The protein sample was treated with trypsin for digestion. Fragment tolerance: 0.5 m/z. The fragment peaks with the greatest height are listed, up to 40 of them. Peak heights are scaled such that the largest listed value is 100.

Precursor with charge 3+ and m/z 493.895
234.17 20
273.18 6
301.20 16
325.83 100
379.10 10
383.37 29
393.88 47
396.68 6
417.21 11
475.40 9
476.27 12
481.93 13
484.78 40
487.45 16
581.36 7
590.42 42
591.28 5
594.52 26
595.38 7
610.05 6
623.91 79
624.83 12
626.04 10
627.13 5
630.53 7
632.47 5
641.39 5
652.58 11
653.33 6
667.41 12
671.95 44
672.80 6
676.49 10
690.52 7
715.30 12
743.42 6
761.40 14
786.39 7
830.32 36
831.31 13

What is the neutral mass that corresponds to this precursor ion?
By the relation M = (m/z − 1.00728) × 3, M is 1478.663 Da.

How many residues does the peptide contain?
11 residues long.

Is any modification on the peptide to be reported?
Negative.

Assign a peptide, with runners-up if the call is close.
#1 HYWLDDMRESK | 0.99

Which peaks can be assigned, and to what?
y2 = 234.17, y5++ = 325.83, y6++ = 383.37, y9++ = 590.42, y9+++ = 393.88, y10++ = 671.95, b2 = 301.20, b5 = 715.30, b6 = 830.32, b9++ = 623.91, b10++ = 667.41, y9-H2O++ = 581.36, a2 = 273.18, b6 isotope = 831.31

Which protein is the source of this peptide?
phosphoenolpyruvate carboxykinase (GTP) (A0A8W8KGE8), residues 594 to 604; the same sequence is also encoded elsewhere (other genes: 4).

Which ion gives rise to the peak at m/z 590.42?
m/z 590.42 = y9++; the last 9 residues (WLDDMRESK), charge 2+.

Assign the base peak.
The ion y5++ gives the peak at m/z 325.83; it corresponds to the last 5 residues (MRESK), charge 2+.